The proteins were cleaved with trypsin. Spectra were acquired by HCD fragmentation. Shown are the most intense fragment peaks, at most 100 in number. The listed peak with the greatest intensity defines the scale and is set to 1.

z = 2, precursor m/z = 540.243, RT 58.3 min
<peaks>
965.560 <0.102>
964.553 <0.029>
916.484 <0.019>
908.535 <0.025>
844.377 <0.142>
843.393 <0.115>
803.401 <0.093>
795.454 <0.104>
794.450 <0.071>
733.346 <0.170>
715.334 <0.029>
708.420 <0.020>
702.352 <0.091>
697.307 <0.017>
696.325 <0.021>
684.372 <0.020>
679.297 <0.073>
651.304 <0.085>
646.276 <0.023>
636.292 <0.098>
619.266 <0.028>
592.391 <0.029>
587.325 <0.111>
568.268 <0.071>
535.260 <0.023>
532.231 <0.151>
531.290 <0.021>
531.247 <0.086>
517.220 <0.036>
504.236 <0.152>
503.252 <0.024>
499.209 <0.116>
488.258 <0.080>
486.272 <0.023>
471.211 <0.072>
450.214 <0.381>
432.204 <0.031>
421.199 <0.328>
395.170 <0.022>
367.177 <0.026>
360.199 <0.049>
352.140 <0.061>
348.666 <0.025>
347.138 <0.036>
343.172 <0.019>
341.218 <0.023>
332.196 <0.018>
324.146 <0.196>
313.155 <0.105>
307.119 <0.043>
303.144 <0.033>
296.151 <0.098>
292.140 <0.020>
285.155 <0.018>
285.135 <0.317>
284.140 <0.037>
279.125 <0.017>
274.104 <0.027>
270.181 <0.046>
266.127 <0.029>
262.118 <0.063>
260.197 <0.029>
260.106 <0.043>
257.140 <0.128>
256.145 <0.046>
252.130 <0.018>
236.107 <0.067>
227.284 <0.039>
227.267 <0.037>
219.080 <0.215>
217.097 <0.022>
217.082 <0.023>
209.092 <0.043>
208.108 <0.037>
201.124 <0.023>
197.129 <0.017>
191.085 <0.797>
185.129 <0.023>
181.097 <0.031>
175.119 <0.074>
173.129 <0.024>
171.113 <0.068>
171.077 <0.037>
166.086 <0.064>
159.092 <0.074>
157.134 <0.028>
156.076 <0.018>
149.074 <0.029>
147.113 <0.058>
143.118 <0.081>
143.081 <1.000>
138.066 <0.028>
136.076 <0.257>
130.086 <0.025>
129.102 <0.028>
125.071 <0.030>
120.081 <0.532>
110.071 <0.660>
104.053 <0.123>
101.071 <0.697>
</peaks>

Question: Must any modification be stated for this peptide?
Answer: No, none to report.

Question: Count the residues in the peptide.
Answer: Its length is 8 residues.

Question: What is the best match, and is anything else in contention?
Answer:
1) SMQPWHFF - confident

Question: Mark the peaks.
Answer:
immonium Q 101.071
immonium M 104.053
immonium H 110.071
immonium F 120.081
immonium W 159.092
y1 166.086
a2 191.085
b2 219.080
y2 313.155
b3 347.138
y5^2 367.177
int PWH 421.199
y3-18 432.204
y3 450.214
int WHF 471.211
int PWHF 568.268
y4 636.292
y5 733.346
y6-17 844.377

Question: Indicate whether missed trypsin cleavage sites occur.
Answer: None.

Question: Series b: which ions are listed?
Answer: b2 and b3.

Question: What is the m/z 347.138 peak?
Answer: Ion b3 is the peak at m/z 347.138: the first 3 residues (SMQ), charge 1+.